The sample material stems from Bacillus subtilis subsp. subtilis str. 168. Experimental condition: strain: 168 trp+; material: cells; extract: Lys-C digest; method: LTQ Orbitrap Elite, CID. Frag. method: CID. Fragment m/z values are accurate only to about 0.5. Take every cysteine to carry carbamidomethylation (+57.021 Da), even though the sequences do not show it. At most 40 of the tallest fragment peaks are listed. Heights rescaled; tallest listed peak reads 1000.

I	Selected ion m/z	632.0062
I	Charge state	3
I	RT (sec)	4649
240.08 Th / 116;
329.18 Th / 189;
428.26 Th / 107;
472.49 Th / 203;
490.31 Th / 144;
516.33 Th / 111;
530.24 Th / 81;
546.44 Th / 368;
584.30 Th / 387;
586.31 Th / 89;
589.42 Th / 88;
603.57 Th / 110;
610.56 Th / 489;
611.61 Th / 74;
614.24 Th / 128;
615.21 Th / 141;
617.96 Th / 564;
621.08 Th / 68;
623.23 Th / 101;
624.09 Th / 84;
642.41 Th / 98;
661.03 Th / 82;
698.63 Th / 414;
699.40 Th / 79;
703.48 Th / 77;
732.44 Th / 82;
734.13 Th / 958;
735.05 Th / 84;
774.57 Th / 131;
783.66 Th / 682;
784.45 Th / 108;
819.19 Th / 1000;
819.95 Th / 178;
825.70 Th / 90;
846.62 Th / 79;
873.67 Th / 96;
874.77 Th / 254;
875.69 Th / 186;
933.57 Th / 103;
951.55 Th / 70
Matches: {"(+43.01)-TIAVAHAEDEEVIRAVK": "85%"}
Modified residues: carbamylation on the N-terminus; Formula: C81H136N24O28; Monoisotopic mass: 1892.9956 Da; Explained intensity: 60%; Bonds covered: 9 of 16; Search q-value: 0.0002; Residues whose order the peaks leave open: H6-E8, E10-V12, I13-V16
Peak assignments:
586.31 y5
472.49 y8 2+
530.24 y9 2+
698.63 y12 2+
734.13 y13 2+
783.66 y14 2+
819.19 y15 2+
546.44 y15 3+
584.30 y16 3+
329.18 b3
428.26 b4
951.55 b9
874.77 b16 2+
621.08 y11-H2O 2+
774.57 y14-H2O 2+
240.08 b2-H2O